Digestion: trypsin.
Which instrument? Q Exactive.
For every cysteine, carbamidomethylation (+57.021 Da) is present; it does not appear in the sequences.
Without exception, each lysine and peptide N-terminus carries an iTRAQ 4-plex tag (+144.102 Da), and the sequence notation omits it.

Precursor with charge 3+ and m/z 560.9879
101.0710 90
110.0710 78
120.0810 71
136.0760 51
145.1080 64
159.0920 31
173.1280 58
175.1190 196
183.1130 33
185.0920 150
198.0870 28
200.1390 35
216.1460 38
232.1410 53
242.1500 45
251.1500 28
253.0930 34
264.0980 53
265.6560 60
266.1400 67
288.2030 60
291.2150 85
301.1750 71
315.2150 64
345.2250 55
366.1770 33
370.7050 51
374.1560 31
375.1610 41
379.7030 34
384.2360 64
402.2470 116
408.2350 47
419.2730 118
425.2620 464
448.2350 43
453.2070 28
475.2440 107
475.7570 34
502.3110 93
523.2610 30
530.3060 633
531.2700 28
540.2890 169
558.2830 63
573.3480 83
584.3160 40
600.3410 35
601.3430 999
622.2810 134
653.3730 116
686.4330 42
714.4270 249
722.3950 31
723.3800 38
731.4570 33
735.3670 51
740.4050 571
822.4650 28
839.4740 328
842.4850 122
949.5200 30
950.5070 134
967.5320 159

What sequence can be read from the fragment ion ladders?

Charge 3+ and m/z 560.9879 put the neutral mass of the precursor at 1679.942 Da.

Stepping through the y ions from the C-terminus, beginning from water plus a proton (19.018):
y1 175.1190: +156.1012 = R
y2 288.2030: +113.0840 = L/I
y3 425.2620: +137.0590 = H
y4 540.2890: +115.0270 = D
y5 653.3730: +113.0840 = L/I
y6 740.4050: +87.0320 = S
y7 839.4740: +99.0690 = V
y8 967.5320: +128.0580 = Q
From the final y ion to the full peptide (MH+): 713.42 = a gap, not read here

Beginning at a proton (1.007), read the b ions from the N-terminus:
b1 232.1410: +231.1337 = S with the terminal +144.10
b2 345.2250: +113.0840 = L/I
b3 402.2470: +57.0220 = G
b4 530.3060: +128.0590 = Q
b5 601.3430: +71.0370 = A
b6 714.4270: +113.0840 = L/I
b7 842.4850: +128.0580 = Q

The peptide assignment is SLGQALQVSIDHLR, for which the calculated mass is 1679.944 Da. The steps do not tell L from I, so the letters chosen there are not shown by the ladders.

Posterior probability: 0.99
Ion assignments: 101.0710 immonium Q, 110.0710 immonium H, 145.1080 tag ion, 175.1190 y1, 232.1410 b1, 242.1500 internal LQ, 251.1500 internal HL, 253.0930 internal DH, 288.2030 y2, 345.2250 b2, 366.1770 internal IDH, 370.7050 y6++, 384.2360 b3-H2O, 402.2470 b3, 408.2350 y3-NH3, 425.2620 y3, 453.2070 internal SIDH, 475.7570 y8-NH3++, 502.3110 a4, 523.2610 y4-NH3, 530.3060 b4, 540.2890 y4, 573.3480 a5, 584.3160 b5-NH3, 601.3430 b5, 653.3730 y5, 686.4330 a6, 714.4270 b6, 722.3950 y6-H2O, 723.3800 y6-NH3, 740.4050 y6, 839.4740 y7, 842.4850 b7, 949.5200 y8-H2O, 950.5070 y8-NH3, 967.5320 y8